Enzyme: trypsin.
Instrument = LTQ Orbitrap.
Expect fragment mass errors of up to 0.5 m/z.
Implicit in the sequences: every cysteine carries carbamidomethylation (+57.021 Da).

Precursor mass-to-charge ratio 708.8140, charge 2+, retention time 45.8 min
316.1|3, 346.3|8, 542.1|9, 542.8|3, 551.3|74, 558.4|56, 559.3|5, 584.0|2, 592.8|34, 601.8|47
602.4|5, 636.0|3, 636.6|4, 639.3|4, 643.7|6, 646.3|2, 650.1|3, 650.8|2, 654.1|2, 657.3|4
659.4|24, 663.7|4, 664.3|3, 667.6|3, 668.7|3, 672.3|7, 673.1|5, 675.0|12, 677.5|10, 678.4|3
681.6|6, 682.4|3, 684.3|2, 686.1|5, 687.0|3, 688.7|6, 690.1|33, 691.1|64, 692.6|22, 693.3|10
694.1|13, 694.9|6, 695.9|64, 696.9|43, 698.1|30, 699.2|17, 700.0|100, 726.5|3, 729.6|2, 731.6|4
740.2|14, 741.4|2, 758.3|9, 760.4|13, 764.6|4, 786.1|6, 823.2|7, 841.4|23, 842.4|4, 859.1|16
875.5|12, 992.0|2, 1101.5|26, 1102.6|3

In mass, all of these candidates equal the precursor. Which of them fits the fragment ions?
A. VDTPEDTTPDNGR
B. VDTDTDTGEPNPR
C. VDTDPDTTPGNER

A fits best.

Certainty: very strong
Peak annotations: 700.0 = prec-H2O^2+, 551.3 = y10^2+, 558.4 = y5, 601.8 = y11^2+, 1101.5 = y10, 659.4 = y6, 841.4 = b8-H2O, 859.1 = b8, 740.2 = b7-H2O, 760.4 = y7, 875.5 = y8, 542.1 = b5, 758.3 = b7, 346.3 = y3, 559.3 = y5 isotope, 842.4 = b8-H2O isotope, 639.3 = b6-H2O, 657.3 = b6, 1102.6 = y10 isotope, 316.1 = b3, 741.4 = b7-H2O isotope